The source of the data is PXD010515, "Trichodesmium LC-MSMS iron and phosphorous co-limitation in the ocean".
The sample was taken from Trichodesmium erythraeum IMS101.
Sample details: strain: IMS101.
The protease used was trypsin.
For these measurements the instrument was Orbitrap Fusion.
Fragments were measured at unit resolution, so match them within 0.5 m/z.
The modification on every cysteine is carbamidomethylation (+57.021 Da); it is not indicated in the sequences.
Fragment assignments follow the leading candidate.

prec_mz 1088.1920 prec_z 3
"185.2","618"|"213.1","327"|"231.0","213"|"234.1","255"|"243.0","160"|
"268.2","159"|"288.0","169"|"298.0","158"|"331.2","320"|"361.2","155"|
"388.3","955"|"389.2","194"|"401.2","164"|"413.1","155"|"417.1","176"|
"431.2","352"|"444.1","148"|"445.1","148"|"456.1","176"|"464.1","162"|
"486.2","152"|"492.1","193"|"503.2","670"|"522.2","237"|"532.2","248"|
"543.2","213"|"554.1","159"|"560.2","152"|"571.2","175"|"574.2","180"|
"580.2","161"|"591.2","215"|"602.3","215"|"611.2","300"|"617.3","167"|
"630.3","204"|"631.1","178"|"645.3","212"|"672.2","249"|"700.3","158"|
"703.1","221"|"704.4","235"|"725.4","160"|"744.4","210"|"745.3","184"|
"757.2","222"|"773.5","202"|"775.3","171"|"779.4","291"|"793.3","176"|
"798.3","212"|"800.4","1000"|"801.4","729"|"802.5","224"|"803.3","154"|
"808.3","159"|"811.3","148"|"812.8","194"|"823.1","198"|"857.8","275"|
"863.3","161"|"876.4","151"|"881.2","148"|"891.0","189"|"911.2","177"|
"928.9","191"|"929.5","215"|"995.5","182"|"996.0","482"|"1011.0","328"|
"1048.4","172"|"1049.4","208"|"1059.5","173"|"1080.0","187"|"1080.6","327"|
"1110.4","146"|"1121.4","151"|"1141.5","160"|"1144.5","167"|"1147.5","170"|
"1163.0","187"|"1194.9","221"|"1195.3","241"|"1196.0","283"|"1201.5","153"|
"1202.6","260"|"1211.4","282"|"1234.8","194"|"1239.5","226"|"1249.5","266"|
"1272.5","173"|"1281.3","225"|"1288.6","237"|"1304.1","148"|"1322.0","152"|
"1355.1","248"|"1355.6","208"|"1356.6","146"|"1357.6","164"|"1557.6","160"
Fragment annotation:
234.1	y2 +SK
331.2	y3 +P
388.3	y4 +G
503.2	y5 +D
602.3	y6 +V
800.4	y8 +PT
1201.5	y12
929.5	y18(2+)
1080.0	y21(2+) +GLM
1195.3	y23(2+) +TE
213.1	b2 +VI
704.4	b6
486.2	y5-NH3
185.2	a2
1144.5	y22(2+) or b11-NH3
389.2	y4 13C
Best hit: VIDDNFGLTEGLMTTVHAM(+15.99)TATQPTVDGPSK, favoured / VIDDNFGLTEGLM(+15.99)TTVHAMTATQPTVDGPSK, outside chance
Too few site-determining ions to place the modification firmly.
From protein: Glyceraldehyde-3-phosphate dehydrogenase (Tery_2881, Q110M1) | Location: 166-196 | Organism: Trichodesmium erythraeum